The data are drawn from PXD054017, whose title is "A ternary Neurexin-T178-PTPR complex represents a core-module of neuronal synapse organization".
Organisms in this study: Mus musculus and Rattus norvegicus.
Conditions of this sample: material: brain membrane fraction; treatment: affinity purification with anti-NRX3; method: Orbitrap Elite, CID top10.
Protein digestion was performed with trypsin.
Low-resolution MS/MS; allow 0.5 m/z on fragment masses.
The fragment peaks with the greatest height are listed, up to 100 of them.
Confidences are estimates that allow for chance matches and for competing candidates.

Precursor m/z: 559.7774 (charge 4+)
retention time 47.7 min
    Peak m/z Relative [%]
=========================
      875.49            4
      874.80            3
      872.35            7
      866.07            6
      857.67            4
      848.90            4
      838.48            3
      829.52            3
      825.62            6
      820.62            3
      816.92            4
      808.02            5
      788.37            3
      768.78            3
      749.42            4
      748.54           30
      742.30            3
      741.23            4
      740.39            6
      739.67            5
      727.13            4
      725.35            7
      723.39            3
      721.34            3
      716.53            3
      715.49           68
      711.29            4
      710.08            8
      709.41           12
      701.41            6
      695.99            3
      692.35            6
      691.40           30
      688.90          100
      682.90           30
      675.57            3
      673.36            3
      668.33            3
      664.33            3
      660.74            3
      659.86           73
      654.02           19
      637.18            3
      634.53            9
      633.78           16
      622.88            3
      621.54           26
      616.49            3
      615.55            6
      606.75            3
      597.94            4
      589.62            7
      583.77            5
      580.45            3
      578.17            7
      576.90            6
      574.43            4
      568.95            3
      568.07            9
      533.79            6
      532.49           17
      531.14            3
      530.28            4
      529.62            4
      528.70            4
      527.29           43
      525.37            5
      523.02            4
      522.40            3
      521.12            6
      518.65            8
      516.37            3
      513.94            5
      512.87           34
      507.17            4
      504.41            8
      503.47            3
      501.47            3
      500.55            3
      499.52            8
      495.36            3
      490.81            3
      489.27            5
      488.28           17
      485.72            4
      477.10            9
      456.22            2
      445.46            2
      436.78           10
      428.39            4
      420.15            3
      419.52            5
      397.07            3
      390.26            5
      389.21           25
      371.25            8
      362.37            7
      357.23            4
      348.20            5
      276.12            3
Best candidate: GN[+0.9840]SDRPLNDNQWHNVVITR
Estimated confidence: 65%
Close rivals: GNSDRPLN[+0.9840]DNQWHNVVITR 25%
The peaks do not settle the modification site.
Assignments for the first candidate:
y17^3 688.90
y16^3 659.86
b13^3 or y8^2 512.87
y11^2 691.40
y12^2 748.54
y15^3 621.54
y3 389.21
y4 488.28
y10^2 633.78
y9-H2O^2 568.07
b9-H2O^2 or b9-NH3^2 477.10
y6 701.41
y3 M+1 390.26
y4 M+1 489.27
y2 276.12